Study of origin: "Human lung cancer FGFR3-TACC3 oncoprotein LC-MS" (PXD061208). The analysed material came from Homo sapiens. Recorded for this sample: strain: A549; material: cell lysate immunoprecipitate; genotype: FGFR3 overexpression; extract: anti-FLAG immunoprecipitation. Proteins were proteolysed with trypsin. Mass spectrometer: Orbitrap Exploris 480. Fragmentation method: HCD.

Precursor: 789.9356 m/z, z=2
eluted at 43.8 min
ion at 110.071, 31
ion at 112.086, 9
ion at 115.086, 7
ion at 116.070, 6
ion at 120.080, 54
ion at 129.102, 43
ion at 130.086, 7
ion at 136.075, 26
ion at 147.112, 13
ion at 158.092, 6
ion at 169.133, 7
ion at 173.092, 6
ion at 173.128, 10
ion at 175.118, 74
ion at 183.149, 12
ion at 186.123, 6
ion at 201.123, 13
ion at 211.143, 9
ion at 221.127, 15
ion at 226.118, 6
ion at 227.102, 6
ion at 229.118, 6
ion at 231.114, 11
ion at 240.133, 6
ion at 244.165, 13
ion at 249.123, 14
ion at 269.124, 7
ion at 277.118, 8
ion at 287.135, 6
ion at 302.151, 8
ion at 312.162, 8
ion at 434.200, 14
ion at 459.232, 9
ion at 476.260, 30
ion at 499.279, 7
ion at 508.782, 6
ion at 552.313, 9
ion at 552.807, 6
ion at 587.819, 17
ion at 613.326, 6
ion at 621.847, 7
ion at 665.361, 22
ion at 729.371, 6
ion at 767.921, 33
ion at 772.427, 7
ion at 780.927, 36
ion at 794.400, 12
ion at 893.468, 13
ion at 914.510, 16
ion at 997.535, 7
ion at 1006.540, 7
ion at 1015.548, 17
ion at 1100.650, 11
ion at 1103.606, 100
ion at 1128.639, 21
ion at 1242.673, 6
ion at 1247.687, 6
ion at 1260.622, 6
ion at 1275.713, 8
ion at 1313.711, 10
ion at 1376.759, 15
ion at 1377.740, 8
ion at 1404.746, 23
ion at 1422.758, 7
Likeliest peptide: FTARPLVETIFER
Conf.: 99%
Mods: none; Molecular formula: C73H115N19O20; Monoisotopic mass: 1577.8566 Da; Backbone bonds with an ion: 9 of 12; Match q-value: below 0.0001; Protein: Kinesin-like protein KIF2A (KIF2A, O00139); Residues whose order the peaks leave open: F1-T2, A3-R4, P5-L6
Assignments:
  112.086 imm(R-17)
  120.080 imm(F)
  158.092 y1-17
  173.092 internal TA
  175.118 y1
  183.149 internal PL-28
  201.123 internal VE-28
  211.143 internal PL
  221.127 a2
  229.118 internal VE
  231.114 b2-18
  249.123 b2
  277.118 internal FE
  287.135 y2-17
  302.151 b3-18
  434.200 y3-17
  459.232 b4-17
  476.260 b4
  499.279 b9-18(2+)
  552.313 y9(2+)
  621.847 y10-17(2+)
  665.361 y5
  780.927 precursor-18(2+)
  794.400 y6
  893.468 y7
  914.510 b8
  997.535 b9-18
  1015.548 b9
  1100.650 a10
  1103.606 y9
  1128.639 b10
  1242.673 y10-17
  1275.713 b11
  1313.711 y11-17
  1376.759 a12
  1404.746 b12